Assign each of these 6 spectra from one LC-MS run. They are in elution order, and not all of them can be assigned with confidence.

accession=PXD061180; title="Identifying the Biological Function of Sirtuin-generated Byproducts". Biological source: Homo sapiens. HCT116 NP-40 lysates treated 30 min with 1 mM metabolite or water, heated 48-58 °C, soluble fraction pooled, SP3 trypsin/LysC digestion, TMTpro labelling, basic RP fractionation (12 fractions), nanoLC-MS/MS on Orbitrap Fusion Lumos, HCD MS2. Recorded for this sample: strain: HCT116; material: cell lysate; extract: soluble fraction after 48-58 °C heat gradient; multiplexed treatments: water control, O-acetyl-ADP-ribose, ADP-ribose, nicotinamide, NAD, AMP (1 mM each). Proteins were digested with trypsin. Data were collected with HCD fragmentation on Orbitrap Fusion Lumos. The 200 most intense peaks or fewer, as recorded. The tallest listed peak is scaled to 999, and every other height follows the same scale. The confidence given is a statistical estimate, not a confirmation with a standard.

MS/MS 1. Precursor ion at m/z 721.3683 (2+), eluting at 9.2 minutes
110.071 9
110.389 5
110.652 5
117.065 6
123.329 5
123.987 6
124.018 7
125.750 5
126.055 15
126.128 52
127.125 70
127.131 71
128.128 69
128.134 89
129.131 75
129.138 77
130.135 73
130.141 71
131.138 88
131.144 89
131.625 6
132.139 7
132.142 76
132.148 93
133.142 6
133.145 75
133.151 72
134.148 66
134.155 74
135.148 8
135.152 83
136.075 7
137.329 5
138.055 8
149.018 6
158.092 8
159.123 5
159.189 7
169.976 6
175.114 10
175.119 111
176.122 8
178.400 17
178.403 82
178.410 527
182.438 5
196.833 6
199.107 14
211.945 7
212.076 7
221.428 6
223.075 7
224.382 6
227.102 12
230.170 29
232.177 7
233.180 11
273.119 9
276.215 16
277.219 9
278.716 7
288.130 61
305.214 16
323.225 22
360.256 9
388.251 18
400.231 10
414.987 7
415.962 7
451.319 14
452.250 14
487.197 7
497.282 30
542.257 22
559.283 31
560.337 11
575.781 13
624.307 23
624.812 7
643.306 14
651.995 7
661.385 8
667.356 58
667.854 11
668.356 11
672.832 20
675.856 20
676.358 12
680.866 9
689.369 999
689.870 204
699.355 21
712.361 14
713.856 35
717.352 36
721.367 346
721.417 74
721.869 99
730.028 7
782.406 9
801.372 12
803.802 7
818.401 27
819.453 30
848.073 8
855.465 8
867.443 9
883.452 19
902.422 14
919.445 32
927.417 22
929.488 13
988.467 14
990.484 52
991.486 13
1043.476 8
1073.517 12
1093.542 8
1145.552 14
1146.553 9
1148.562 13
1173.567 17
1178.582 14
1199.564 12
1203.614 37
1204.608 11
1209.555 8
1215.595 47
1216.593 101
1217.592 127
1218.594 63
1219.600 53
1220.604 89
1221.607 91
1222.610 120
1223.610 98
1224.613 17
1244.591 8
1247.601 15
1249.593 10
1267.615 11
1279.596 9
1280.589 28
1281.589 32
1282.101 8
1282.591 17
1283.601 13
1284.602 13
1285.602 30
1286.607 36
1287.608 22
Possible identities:
1. (+304.21)-M(+15.99)ATTGTPTADR | 90%
Cleavages seen: 7 of 10
Marked peaks: prec-CH4SO²⁺ 689.369; prec²⁺ 721.367; prec-CH4SO²⁺ iso1 689.870; y1 175.119; prec²⁺ iso1 721.869; tag reporter 132.148; tag reporter 128.134; tag reporter 131.144; tag reporter 131.138; tag reporter 135.152; tag reporter 129.138; tag reporter 132.142; tag reporter 129.131; tag reporter 133.145; tag reporter 134.155; tag reporter 130.135; tag reporter 133.151; tag reporter 127.131; tag reporter 130.141; tag reporter 127.125; tag reporter 128.128; tag reporter 134.148; y10 990.484; tag reporter 126.128; b10-CH4SO 1203.614; y7 717.352; y9 919.445; y5 559.283; b6-CH4SO 819.453; y8 818.401; y5-NH3 542.257; b6 883.452; intact tag 305.214; y6-NH3 643.306; b1 452.250; prec-H2O²⁺ 712.361; y9-NH3 902.422; y10 iso1 991.486; y8-NH3 801.372; b10 1267.615; b3-CH4SO 560.337; b10-CH4SO iso1 1204.608; y2-NH3 273.119; b5 782.406; b4-CH4SO 661.385; y1 iso1 176.122; tag reporter 135.148; y1-NH3 158.092; tag reporter 132.139; tag reporter 133.142

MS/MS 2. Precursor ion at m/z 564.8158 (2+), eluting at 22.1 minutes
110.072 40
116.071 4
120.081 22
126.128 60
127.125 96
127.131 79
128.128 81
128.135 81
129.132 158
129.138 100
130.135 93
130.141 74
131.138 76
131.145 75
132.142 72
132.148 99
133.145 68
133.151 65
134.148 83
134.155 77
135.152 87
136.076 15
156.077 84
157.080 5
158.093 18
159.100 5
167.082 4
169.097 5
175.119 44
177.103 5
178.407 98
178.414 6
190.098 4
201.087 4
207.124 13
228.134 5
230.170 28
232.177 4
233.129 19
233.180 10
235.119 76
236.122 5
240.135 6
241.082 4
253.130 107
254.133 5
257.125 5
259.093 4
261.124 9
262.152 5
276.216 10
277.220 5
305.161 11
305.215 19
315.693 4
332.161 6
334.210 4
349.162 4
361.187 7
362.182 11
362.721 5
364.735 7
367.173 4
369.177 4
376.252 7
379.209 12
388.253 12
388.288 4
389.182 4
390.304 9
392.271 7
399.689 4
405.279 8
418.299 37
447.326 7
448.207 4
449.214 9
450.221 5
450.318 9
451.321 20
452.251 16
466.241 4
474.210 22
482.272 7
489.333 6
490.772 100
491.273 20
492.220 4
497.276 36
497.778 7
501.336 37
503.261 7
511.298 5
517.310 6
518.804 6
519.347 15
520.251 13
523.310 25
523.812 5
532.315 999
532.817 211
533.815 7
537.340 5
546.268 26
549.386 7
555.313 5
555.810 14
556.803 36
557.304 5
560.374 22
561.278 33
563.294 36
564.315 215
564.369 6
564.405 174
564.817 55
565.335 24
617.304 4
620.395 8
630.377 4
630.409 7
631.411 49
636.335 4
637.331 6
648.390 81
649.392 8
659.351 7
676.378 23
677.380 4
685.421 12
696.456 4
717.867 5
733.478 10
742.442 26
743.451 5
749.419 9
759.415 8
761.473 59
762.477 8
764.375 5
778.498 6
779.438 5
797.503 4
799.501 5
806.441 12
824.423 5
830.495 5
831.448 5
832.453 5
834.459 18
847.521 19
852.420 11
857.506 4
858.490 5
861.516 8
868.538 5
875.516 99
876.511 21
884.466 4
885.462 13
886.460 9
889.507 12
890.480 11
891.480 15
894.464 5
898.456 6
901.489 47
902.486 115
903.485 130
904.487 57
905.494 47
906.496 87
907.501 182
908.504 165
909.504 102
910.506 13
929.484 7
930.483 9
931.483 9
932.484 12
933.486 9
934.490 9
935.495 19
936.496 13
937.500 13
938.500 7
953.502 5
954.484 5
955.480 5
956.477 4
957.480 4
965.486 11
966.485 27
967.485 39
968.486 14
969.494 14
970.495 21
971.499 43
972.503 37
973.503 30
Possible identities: unassigned

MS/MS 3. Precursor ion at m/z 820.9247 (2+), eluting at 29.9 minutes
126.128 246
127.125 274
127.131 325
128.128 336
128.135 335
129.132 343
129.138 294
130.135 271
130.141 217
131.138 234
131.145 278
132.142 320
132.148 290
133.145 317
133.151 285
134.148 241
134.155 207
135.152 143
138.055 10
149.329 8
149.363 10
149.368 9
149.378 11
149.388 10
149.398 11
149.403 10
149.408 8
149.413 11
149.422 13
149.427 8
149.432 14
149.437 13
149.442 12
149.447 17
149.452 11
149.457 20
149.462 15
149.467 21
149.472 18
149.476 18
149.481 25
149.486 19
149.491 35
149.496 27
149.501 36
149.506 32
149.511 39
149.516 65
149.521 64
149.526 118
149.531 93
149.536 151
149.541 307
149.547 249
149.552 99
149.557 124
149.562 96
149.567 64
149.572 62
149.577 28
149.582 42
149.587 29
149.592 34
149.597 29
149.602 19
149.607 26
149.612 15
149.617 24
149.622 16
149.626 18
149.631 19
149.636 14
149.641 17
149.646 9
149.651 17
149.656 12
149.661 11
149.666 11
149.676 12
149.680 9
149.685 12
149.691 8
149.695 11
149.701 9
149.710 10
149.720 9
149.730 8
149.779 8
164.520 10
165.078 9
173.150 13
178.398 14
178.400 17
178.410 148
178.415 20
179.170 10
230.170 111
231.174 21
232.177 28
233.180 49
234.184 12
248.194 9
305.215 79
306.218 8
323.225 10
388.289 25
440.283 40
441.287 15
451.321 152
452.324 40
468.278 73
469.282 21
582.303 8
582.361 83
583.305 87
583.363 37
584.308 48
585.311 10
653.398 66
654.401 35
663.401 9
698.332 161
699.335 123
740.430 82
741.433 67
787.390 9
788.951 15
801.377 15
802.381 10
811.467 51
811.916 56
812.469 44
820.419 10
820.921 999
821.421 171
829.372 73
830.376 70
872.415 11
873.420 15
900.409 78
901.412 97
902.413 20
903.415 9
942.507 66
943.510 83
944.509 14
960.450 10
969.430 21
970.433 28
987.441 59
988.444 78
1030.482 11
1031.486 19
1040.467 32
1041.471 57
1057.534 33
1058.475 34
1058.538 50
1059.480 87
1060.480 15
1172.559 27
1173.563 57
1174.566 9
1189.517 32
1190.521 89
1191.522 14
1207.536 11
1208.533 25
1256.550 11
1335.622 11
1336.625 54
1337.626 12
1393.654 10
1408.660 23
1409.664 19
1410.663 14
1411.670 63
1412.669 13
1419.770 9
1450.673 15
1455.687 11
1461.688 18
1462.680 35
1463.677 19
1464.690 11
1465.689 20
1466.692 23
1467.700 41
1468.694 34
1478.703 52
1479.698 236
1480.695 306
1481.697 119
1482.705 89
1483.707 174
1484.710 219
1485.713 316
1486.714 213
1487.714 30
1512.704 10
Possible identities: no reliable match

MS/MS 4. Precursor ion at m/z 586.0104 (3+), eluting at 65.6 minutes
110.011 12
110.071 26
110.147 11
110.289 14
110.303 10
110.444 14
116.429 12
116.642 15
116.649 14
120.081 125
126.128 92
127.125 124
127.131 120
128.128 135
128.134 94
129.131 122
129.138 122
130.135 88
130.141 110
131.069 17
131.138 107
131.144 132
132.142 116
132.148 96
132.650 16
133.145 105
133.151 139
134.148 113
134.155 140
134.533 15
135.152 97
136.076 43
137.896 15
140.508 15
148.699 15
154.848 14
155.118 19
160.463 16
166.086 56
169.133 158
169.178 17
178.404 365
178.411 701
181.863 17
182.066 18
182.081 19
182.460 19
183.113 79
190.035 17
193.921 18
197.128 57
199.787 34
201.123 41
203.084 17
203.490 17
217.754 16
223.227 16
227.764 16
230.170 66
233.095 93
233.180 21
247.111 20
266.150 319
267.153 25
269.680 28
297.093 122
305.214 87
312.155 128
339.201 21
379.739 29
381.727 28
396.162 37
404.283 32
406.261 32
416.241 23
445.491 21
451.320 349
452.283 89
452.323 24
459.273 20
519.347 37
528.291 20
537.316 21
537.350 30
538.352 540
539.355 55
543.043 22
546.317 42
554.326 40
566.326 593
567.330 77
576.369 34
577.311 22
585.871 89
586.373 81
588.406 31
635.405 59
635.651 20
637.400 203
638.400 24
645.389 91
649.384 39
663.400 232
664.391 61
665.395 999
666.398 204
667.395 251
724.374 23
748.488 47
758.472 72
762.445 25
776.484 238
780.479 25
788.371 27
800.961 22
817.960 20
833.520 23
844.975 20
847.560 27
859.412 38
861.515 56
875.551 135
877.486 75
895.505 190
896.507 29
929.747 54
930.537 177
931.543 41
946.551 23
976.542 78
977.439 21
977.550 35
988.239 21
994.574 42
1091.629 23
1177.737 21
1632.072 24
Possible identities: no confident match

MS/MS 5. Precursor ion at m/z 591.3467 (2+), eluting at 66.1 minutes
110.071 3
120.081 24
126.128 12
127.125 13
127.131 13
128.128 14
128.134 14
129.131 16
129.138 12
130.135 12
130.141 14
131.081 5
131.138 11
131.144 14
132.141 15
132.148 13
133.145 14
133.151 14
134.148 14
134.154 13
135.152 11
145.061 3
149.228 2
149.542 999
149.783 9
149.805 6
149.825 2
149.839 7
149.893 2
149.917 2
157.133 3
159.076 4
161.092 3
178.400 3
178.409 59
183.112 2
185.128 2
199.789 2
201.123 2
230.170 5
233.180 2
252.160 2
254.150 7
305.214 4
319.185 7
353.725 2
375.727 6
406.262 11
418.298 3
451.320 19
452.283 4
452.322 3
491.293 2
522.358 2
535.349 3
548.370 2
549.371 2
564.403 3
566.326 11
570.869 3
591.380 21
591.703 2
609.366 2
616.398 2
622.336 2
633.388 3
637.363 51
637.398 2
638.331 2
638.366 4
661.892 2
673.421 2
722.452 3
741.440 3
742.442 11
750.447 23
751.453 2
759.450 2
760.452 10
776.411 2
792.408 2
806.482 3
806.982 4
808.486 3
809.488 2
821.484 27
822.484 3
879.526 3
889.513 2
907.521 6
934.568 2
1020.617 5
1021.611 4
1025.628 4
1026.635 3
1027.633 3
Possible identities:
1. (+304.21)-FNAIALSAA | 90%
Cleavages seen: 7 of 8
Marked peaks: b3 637.363; b5 821.484; immonium F 120.081; b4 750.447; tag reporter 129.131; tag reporter 132.141; tag reporter 133.151; tag reporter 133.145; tag reporter 131.144; tag reporter 134.148; tag reporter 128.134; tag reporter 130.141; tag reporter 128.128; tag reporter 132.148; tag reporter 127.125; tag reporter 134.154; tag reporter 127.131; tag reporter 126.128; tag reporter 130.135; tag reporter 129.138; b2 566.326; tag reporter 131.138; tag reporter 135.152; intact tag 305.214; b3 iso1 638.366; b1 452.283; a4 722.452; y2 161.092; b5 iso1 822.484; b6 934.568; b4 iso1 751.453; a3 609.366

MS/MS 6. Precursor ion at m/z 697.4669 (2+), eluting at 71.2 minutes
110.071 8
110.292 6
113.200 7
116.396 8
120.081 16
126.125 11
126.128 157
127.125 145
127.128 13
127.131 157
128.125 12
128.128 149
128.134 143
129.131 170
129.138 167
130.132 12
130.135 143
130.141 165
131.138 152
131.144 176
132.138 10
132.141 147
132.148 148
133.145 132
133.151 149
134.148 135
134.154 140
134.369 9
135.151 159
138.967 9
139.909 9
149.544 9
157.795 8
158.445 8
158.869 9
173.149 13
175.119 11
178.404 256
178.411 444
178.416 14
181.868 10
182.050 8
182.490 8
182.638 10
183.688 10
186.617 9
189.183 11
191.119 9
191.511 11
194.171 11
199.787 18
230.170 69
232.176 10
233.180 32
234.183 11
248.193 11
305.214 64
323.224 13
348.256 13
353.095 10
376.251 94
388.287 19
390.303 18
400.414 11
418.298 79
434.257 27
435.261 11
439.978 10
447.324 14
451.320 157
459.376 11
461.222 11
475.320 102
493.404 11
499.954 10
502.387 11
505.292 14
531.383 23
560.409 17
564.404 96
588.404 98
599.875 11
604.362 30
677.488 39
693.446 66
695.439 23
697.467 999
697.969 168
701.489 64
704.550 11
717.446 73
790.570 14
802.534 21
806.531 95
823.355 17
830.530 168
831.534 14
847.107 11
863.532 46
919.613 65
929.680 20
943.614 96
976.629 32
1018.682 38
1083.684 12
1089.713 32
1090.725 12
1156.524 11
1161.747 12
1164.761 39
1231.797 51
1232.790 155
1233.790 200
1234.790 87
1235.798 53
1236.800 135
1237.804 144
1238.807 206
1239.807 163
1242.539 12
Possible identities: unknown